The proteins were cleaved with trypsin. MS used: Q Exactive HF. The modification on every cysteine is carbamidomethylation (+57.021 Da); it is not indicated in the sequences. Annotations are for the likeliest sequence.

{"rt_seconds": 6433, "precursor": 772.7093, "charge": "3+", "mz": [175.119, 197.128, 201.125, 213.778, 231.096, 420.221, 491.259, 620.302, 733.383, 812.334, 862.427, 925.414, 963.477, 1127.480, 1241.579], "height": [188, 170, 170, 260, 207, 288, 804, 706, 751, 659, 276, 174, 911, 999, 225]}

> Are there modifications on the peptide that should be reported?
No, there is none to report.

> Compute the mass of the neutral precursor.
2315.106 Da, calculated as (m/z − 1.00728) × 3.

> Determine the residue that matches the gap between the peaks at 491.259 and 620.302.
gap=129.043; residue=glutamate (E); residue mass=129.043

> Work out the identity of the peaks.
175.12 (y1+) | 201.13 (int. LS) | 231.10 (int. TE) | 420.22 (y4+) | 491.26 (y5+) | 620.30 (y6+) | 733.38 (y7+) | 812.33 (b7+) | 862.43 (y8+) | 925.41 (b8+) | 963.48 (y9+) | 1127.48 (b10+)

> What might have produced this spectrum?
HSWGNTELSDLLTELEATSGR, probability 99%

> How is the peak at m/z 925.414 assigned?
The signal at m/z 925.414 corresponds to b8+, namely the first 8 residues (HSWGNTEL), charge 1+.

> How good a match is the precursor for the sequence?
The m/z calculates to 772.7083, so the error is +1.3 ppm.

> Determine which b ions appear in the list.
b7, b8 and b10.